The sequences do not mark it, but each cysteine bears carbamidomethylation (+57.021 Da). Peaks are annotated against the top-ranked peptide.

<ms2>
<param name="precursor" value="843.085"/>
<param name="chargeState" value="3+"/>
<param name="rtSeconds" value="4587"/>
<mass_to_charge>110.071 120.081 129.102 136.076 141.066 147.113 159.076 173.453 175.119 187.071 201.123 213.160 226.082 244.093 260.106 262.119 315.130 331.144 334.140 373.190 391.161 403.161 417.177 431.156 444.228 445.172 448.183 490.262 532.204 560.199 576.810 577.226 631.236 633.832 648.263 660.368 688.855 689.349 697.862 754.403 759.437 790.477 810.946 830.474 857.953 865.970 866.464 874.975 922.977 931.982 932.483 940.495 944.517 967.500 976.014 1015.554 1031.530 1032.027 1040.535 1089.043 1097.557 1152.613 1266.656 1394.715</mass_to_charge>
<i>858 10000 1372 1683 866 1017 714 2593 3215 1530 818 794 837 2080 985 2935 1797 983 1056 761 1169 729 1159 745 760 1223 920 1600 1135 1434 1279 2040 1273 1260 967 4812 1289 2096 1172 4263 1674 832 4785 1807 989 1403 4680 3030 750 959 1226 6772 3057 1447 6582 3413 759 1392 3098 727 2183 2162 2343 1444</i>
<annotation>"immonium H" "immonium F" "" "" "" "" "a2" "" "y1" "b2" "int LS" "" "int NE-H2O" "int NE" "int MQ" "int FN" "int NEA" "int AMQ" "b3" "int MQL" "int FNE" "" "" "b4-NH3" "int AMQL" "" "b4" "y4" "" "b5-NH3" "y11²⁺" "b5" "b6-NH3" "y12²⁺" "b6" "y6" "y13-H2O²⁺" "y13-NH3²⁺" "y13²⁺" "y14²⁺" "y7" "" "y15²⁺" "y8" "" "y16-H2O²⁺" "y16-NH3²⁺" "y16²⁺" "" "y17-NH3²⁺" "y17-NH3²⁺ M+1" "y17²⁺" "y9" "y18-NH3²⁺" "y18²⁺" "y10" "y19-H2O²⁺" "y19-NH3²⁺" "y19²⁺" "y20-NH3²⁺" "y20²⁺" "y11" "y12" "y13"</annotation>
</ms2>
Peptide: ADFNEAMQLLQNHANAVGLSIDR - near certain
Chemical formula: C107H171N33O36S
Calculated mass: 2526.2285 Da
Intensity explained: 88%
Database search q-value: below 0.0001
Species: Sulfurospirillum multivorans
Neutral mass: 2526.233 Da

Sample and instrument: Species in the dataset: Sulfurospirillum multivorans and Sulfurospirillum cavolei NBRC 109482. Sample details: material: cells; extract: crude extract, short SDS gel cleanup. Digestion: trypsin. Fragment spectra were generated by HCD and measured on Orbitrap Fusion.